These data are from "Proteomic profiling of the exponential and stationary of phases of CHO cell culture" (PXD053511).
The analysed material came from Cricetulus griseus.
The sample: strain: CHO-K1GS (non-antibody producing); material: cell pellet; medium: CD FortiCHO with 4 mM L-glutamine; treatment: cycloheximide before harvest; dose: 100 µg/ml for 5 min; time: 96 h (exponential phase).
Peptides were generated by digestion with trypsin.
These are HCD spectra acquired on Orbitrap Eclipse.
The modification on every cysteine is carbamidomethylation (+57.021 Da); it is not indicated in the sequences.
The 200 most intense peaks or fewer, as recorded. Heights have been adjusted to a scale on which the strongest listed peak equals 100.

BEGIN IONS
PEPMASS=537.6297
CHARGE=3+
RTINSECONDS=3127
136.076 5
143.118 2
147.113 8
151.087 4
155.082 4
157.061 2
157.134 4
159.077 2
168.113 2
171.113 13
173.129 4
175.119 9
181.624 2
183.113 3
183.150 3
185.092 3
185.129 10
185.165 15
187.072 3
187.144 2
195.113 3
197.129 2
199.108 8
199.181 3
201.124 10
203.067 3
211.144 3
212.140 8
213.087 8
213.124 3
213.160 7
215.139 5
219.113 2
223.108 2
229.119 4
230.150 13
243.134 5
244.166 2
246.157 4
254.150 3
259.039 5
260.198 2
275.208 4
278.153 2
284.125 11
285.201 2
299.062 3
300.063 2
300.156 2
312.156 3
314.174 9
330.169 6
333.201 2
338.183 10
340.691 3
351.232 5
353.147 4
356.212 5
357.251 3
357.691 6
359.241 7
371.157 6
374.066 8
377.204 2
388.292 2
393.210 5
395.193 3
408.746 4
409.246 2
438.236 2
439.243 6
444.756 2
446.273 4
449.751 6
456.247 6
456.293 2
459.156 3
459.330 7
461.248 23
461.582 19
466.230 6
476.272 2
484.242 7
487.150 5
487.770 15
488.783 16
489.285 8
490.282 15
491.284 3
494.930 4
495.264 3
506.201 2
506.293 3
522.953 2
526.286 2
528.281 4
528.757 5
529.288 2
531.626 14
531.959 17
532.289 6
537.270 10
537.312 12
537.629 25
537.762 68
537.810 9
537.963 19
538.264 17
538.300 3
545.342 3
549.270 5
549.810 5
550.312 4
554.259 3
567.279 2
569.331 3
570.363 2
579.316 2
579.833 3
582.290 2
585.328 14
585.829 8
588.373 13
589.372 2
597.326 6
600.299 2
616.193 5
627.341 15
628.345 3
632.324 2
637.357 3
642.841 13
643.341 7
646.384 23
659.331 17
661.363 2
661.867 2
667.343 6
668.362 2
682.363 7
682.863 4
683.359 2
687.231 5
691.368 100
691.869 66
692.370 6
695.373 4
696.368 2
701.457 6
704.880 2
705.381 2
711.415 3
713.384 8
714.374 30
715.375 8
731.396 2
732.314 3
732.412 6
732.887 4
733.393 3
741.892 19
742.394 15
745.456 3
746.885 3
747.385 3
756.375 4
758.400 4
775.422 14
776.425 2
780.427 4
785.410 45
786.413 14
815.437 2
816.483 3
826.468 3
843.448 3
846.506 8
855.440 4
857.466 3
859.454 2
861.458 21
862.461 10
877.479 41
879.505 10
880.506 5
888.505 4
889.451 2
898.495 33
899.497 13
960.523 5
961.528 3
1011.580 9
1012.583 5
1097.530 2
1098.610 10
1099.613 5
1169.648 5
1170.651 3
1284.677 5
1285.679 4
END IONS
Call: KTPDASLLASHMLAR
Chance of being right: 0.99
Modifications: none; Chemical formula: C69H119N21O21S; Matched intensity: 54%; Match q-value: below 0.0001; Precursor neutral mass: 1609.867 Da; Order taken from the database: none
Identified fragments: y1 (175.119), y2 (246.157), y3 (359.241), y4 (490.282), y5 (627.341), y5^2+ (314.174), y6 (714.374), y6^2+ (357.691), y7 (785.410), y7^2+ (393.210), y8 (898.495), y8^2+ (449.751), y9 (1011.580), y9^2+ (506.293), y10 (1098.610), y10^2+ (549.810), y11 (1169.648), y11^2+ (585.328), y12 (1284.677), y12^2+ (642.841), y13^2+ (691.368), y13^3+ (461.248), y14^2+ (741.892), y14^3+ (494.930), b2 (230.150), b6 (600.299), b7 (713.384), b8 (826.468), y13-18^2+ (682.363), y14-18^2+ (732.887), b2-18 (212.140), b2-17 (213.124), b6-18 (582.290), b7-18 (695.373), p-18^3+ (531.626), p^3+ (537.629), internal LA-28 (157.134), internal AS (159.077), internal TP-28 (171.113), internal SL-28 (173.129), internal SL-18 (183.113), internal PD-28 (185.092), internal LA (185.129), internal DA (187.072), internal TP (199.108), internal SL (201.124), internal PD (213.087), internal PDA (284.125), internal PDAS (371.157), internal PDASL (484.242), internal PDASLL (597.326), y13^3+ M+1 (461.582), y4 M+1 (491.284), y14^3+ M+1 (495.264), p-18^3+ M+1 (531.959), p-18^3+ M+2 (532.289), p^3+ M+1 (537.963), p^3+ M+2 (538.300), y10^2+ M+1 (550.312), y11^2+ M+1 (585.829), y5 M+1 (628.345), y12^2+ M+1 (643.341), y13-18^2+ M+1 (682.863), y13-18^2+ M+2 (683.359), y13^2+ M+1 (691.869), y13^2+ M+2 (692.370), y6 M+1 (715.375), y14-18^2+ M+1 (733.393), y14^2+ M+1 (742.394), y7 M+1 (786.413), y8 M+1 (899.497), y9 M+1 (1012.583), y10 M+1 (1099.613), y11 M+1 (1170.651), y12 M+1 (1285.679)